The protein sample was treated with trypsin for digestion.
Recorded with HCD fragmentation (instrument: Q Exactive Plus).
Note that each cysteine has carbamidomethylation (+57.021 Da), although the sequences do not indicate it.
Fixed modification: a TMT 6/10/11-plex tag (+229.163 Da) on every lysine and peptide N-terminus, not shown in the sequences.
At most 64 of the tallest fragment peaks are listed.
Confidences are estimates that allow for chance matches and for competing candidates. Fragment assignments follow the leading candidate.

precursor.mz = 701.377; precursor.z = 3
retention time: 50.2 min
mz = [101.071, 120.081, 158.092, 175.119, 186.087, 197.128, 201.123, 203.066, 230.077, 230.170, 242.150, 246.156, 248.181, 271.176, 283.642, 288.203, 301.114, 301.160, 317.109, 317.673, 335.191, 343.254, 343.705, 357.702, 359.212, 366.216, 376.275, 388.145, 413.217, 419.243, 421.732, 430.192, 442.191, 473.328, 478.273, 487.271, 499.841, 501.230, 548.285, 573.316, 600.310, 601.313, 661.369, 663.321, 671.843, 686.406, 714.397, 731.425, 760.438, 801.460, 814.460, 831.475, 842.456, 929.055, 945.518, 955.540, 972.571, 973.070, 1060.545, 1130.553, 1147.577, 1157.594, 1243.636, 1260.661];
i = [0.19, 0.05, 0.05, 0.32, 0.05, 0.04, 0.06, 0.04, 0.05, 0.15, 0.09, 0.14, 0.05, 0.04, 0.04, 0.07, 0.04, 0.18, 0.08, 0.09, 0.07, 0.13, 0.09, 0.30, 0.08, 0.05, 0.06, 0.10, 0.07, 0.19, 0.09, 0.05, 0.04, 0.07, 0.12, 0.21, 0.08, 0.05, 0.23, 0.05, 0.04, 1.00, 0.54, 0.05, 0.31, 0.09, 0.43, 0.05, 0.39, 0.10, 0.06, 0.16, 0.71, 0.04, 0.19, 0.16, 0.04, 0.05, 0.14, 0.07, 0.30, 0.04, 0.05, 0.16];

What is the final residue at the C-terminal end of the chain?
Arginine, symbol R.

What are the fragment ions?
175.119 = y1; 288.203 = y2; 419.243 = y3; 548.285 = y4; 661.369 = y5; 760.438 = y6; 831.475 = y7; 945.518 = y8; 1060.545 = y9; 1147.577 = y10; 1260.661 = y11; 359.212 = b1; 487.271 = b2; 601.313 = b3; 714.397 = b4; 842.456 = b5; 955.540 = b6; 1157.594 = b8; 158.092 = y1-NH3; 271.176 = y2-NH3; 1130.553 = y10-NH3; 1243.636 = y11-NH3; 573.316 = a3; 686.406 = a4; 814.460 = a5; 186.087 = internal NA; 201.123 = internal LS; 203.066 = internal SD; 230.077 = internal DN; 242.150 = internal LQ; 301.114 = internal DNA; 317.109 = internal SDN; 388.145 = internal SDNA; 430.192 = internal LSDN; 101.071 = immonium Q; 230.170 = intact tag

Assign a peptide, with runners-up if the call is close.
EQNLQLSDNAVLEMIR (99%)

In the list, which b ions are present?
b1, b2, b3, b4, b5, b6 and b8.

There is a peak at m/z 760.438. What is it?
m/z 760.438 represents y6, namely the last 6 residues (VLEMIR), charge 1+.

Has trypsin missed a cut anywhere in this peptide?
None.